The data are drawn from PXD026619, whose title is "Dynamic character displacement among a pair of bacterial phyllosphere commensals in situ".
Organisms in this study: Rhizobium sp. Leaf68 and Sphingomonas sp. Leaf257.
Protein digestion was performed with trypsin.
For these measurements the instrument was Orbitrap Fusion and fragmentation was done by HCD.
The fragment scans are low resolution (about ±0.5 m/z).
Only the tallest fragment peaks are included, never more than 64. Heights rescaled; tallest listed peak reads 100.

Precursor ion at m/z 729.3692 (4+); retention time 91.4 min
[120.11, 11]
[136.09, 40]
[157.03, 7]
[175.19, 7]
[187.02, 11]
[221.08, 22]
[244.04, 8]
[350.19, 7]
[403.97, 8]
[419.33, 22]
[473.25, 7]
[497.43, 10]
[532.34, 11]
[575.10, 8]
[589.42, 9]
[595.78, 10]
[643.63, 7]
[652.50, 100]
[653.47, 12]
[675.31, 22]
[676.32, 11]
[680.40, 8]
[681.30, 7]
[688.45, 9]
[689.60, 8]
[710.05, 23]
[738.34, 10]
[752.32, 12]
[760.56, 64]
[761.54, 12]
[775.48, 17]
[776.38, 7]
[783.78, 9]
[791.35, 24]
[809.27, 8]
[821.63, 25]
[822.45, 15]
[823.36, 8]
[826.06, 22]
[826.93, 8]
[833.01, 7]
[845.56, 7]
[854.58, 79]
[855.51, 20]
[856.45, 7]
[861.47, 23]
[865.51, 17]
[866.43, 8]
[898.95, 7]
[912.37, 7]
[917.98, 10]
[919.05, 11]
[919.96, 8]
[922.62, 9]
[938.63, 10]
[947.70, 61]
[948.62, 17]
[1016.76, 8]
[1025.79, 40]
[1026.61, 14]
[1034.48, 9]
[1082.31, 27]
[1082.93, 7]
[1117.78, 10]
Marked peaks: y1 +R 175.19, y6 675.31, y9 +PFD 1034.48, y11²⁺ +LR 652.50, y12²⁺ +D 710.05, y13²⁺ +T 760.56, y14²⁺ +M 826.06, y15²⁺ +G 854.58, y16²⁺ +E 919.05, y17²⁺ +G 947.70, y19²⁺ +GV 1025.79, y20²⁺ +I 1082.31, y21²⁺ +A 1117.78, y22³⁺ +H 791.35, y24³⁺ +PI 861.47, y25³⁺ +L 898.95, y26³⁺ +G 917.98, b2 +YG 221.08, b7 752.32, b8 +I 865.51, b9 +G 922.62, b23³⁺ 809.27, y1-H2O 157.03, y2-H2O 244.04, y4-NH3 473.25, y15-H2O²⁺ 845.56, y17-H2O²⁺ 938.63, Imm-F 120.11, Imm-Y 136.09, y6+i 676.32, b8+i 866.43
Proposed peptides:
#1 YGLPIHAIGVGEGMTDLRPFDANEVSR - high
Modified residues: none
Theoretical neutral mass: 2913.4443 Da
Cleavages seen: 19 of 26
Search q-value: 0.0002
Precursor neutral mass: 2913.448 Da